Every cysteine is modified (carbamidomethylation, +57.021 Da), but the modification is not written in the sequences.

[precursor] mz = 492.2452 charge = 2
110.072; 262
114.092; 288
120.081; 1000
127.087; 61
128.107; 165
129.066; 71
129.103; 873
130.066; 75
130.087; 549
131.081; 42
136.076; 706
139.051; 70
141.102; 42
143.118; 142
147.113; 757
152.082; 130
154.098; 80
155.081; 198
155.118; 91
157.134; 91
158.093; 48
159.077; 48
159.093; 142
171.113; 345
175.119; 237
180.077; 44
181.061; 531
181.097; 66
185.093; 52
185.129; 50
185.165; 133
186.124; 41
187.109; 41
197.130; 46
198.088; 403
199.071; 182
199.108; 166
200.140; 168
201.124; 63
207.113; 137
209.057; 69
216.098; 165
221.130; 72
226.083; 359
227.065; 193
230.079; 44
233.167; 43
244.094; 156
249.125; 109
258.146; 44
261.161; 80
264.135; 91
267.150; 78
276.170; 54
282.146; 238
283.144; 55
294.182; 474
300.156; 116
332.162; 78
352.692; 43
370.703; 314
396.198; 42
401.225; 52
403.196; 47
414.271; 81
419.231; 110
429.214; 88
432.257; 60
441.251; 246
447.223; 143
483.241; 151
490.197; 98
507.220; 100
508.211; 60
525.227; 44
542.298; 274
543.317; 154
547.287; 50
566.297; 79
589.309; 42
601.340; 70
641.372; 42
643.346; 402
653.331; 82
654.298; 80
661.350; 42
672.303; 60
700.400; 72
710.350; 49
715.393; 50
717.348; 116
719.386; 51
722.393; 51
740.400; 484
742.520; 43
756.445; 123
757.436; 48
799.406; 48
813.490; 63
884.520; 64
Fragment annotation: y1+ = 147.113, y2+ = 294.182, y3+ = 441.251, y4+ = 542.298, y5+ = 643.346, y6+ = 740.400, y6++ = 370.703, b2+ = 244.094, y1-H2O+ = 129.103, y1-NH3+ = 130.087, y2-H2O+ = 276.170, y6-H2O+ = 722.393, b2-H2O+ = 226.083, b2-NH3+ = 227.065, b5-H2O+ = 525.227, b6-H2O+ = 672.303, a2+ = 216.098, precursor-H2O++ = 483.241, int PTT-H2O = 282.146, int PTT = 300.156, int PTTF = 447.223, imm(F) = 120.081
Rank 1: QDPTTFFK (99%)
Theoretical neutral mass: 982.4760 Da
Precursor mass error: -0.2 ppm
Explained intensity: 46%
Measured neutral mass: 982.476 Da
Stretches of unproven order: Q1-D2

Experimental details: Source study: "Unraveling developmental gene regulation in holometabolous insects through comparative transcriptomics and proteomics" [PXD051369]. organism=Bombyx mori. Sample details: material: whole animal; time: pupa, day 3 post-pupation; stage: pupa. Cleaved with trypsin. Run on Orbitrap Exploris 480, fragmented with HCD.